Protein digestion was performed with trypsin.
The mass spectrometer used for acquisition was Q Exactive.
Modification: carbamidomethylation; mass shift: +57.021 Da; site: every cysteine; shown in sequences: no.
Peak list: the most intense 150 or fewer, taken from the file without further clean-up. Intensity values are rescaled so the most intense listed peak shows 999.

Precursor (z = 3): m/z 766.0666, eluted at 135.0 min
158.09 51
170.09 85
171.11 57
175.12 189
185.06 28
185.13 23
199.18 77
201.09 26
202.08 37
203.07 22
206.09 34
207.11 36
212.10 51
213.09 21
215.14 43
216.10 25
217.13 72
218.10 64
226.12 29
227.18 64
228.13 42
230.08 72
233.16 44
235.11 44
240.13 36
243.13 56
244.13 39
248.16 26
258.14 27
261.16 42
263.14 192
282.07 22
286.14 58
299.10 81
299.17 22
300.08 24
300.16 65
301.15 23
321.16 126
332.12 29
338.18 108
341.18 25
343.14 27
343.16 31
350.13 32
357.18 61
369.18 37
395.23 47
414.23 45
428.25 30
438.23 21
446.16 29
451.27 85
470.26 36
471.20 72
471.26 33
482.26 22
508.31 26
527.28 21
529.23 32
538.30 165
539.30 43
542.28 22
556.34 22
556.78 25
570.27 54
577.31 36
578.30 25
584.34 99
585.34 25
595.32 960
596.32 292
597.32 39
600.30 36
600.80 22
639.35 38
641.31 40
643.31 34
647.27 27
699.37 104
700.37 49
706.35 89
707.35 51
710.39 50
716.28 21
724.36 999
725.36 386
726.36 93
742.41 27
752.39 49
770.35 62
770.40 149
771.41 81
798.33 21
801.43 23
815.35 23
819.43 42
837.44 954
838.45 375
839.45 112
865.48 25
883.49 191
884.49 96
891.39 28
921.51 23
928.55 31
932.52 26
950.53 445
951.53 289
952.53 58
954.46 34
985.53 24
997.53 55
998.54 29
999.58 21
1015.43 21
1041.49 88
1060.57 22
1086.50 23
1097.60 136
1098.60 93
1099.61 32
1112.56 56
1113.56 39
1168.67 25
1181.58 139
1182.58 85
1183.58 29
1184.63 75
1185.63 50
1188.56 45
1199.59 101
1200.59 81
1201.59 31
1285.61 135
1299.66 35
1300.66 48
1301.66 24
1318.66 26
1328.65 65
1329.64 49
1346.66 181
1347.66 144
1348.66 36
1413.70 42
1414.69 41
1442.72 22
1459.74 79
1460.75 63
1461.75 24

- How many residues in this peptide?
  Its length is 21 residues.

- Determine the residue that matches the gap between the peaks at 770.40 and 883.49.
  The gap amounts to 113.09; the matching residue is leucine or isoleucine (L/I) at residue mass 113.08.

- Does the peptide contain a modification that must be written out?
  None to report.

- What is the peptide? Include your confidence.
    KDGIGLDAINDSFLLEGSIYR - 0.99

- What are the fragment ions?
  * 724.36 = y6
* 595.32 = y5
* 837.44 = y7
* 950.53 = y8
* 725.36 = y6 isotope
* 838.45 = y7 isotope
* 596.32 = y5 isotope
* 951.53 = y8 isotope
* 883.49 = b9
* 175.12 = y1
* 1346.66 = b13
* 538.30 = y4
* 770.40 = b8
* 1347.66 = b13 isotope
* 1181.58 = b12-H2O
* 1097.60 = y9
* 321.16 = y2-NH3
* 839.45 = y7 2nd isotope
* 338.18 = y2
* 699.37 = b7
* 1199.59 = b12
* 584.34 = b6
* 884.49 = b9 isotope
* 1098.60 = y9 isotope
* 726.36 = y6 2nd isotope
* 706.35 = y6-H2O
* 1182.58 = b12-H2O isotope
* 451.27 = y3
* 1200.59 = b12 isotope
* 771.41 = b8 isotope
* 1459.74 = b14
* 199.18 = int. LL-CO
* 1184.63 = y10
* 230.08 = int. ND
* 1328.65 = b13-H2O
* 300.16 = int. LDA
* 227.18 = int. LL
* 1460.75 = b14 isotope
* 357.18 = int. GLDA
* 952.53 = y8 2nd isotope
* 286.14 = int. DGI
* 171.11 = int. GI
* 1112.56 = b11
* 243.13 = int. LE
* 997.53 = b10
* 707.35 = y6-H2O isotope
* 158.09 = y1-NH3
* 1185.63 = y10 isotope
* 1329.64 = b13-H2O isotope
* 752.39 = b8-H2O
* 700.37 = b7 isotope
* 1300.66 = y11 isotope
* 414.23 = b4
* 235.11 = int. SF
* 233.16 = int. FL-CO
* 539.30 = y4 isotope
* 215.14 = int. LE-CO
* 261.16 = int. FL
* 228.13 = int. IN
* 819.43 = y7-H2O
* 1413.70 = y12
* 1113.56 = b11 isotope
* 244.13 = b2
* 597.32 = y5 2nd isotope
* 202.08 = int. ND-CO
* 240.13 = int. GSI-H2O
* 1348.66 = b13 2nd isotope
* 577.31 = y5-H2O
* 207.11 = int. SF-CO
* 600.30 = b12^2
* 1299.66 = y11
* 471.26 = b5
* 1099.61 = y9 2nd isotope
* 350.13 = int. DSF
* 1201.59 = b12 2nd isotope
* 343.16 = int. IND
* 1183.58 = b12-H2O 2nd isotope
* 332.12 = int. DSF-H2O
* 998.54 = b10 isotope
* 226.12 = b2-H2O
* 185.06 = int. DS-H2O
* 258.14 = int. GSI
* 742.41 = a8
* 932.52 = y8-H2O
* 1318.66 = a13
* 865.48 = b9-H2O
* 578.30 = y5-NH3
* 585.34 = b6 isotope
* 341.18 = b7-H2O^2
* 556.78 = b11^2
* 1461.75 = b14 2nd isotope
* 1301.66 = y11 2nd isotope
* 185.13 = int. AI
* 301.15 = b3
* 299.17 = int. AIN
* 203.07 = int. DS
* 556.34 = a6
* 1442.72 = b14-NH3
* 600.80 = b12^2 isotope

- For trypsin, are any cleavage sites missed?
  The enzyme failed to cut after K1, giving a count of 1.

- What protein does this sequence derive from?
  Farnesyl pyrophosphate synthase (fdps, A0A8C4EZ64), residues 126 to 146.

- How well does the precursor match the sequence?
  Expected m/z 766.0655; deviation +1.4 ppm.

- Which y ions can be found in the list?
  y1, y2, y3, y4, y5, y6, y7, y8, y9, y10, y11 and y12.